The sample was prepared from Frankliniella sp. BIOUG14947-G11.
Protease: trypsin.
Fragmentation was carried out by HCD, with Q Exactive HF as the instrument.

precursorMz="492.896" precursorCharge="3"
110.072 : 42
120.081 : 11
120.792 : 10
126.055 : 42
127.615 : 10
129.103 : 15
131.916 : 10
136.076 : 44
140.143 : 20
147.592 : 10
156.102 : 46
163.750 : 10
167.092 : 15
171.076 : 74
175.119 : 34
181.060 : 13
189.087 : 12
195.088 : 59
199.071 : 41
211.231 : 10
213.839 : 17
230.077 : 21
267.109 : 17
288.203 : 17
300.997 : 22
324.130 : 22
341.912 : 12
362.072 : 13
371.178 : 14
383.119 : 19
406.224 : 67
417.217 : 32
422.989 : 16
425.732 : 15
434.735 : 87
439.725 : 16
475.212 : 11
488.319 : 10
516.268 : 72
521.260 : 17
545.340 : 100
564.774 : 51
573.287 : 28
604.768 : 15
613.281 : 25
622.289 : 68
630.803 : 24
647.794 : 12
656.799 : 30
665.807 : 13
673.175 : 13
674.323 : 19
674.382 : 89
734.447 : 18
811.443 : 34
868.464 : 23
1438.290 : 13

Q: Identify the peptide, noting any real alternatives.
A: ESDNYGHEGK(lac)LR
Match confidence: 90%
Next best: none

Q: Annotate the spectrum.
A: 545.340 [y4], 674.382 [y5], 434.735 [y7²⁺], 516.268 [y8²⁺], 622.289 [y10-NH3²⁺], 406.224 [y6²⁺], 195.088 [internal-GH], 564.774 [y9-NH3²⁺], 136.076 [Y immonium], 110.072 [H immonium], 199.071 [b2-H2O], 175.119 [y1], 811.443 [y6], 573.287 [y9²⁺], 630.803 [y10²⁺], 868.464 [y7], 324.130 [internal-GHE], 230.077 [internal-DN], 674.323 [y11²⁺], 267.109 [internal-HE], 288.203 [y2], 425.732 [y7-H2O²⁺], 167.092 [internal-GH-CO], 665.807 [y11-NH3²⁺], 189.087 [a2], 488.319 [y3]

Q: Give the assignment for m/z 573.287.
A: Peak at m/z 573.287, assigned y9²⁺: the last 9 residues (NYGHEGKLR), charge 2+.

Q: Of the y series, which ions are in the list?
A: y1, y2, y3, y4, y5, y6, y7, y8, y9, y10 and y11.

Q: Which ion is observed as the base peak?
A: m/z 545.340 is labelled y4, which refers to the last 4 residues (GKLR), charge 1+.